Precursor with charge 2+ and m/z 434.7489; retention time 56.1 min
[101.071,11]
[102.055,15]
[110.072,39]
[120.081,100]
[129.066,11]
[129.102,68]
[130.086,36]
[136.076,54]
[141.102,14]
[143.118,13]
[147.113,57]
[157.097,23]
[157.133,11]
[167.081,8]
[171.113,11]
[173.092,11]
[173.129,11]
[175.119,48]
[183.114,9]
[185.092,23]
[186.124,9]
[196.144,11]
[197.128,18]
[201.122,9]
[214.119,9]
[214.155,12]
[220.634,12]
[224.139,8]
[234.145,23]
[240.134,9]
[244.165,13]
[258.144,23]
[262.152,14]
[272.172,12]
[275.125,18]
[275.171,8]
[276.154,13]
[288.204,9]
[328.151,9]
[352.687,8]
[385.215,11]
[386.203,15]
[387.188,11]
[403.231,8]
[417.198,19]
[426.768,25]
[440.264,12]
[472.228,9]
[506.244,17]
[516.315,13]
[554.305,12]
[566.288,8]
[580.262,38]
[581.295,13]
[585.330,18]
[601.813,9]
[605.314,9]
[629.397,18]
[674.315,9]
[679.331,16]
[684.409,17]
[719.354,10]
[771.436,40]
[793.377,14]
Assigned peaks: 147.113: y1 +K, 585.330: y5, 684.409: y6 +V, 771.436: y7 +S, 185.092: b2 +PS, 129.102: y1-H2O, 130.086: y1-NH3, 167.081: b2-H2O, 352.687: b7-H2O 2+, 157.097: a2, 110.072: immonium H
Proposed peptide: PSVSTHIK [0.98]
Formula: C38H65N11O12
Theoretical neutral mass: 867.4814 Da
Precursor error: +2.1 ppm
Backbone bonds with an ion: 4 of 7
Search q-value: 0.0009
Protein match: Neurofilament heavy polypeptide (NEFH, P12036)
Protein positions: 430-437
Observed mass: 867.483 Da
Cleavage: one end was not made by the enzyme

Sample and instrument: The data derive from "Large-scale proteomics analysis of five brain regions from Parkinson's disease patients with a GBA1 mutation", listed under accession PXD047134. Taxonomy: Homo sapiens. Recorded for this sample: material: brain tissue; clinical group: idiopathic Parkinson's disease. The proteins were cleaved with trypsin. MS instrument: Q Exactive HF | fragmentation: HCD.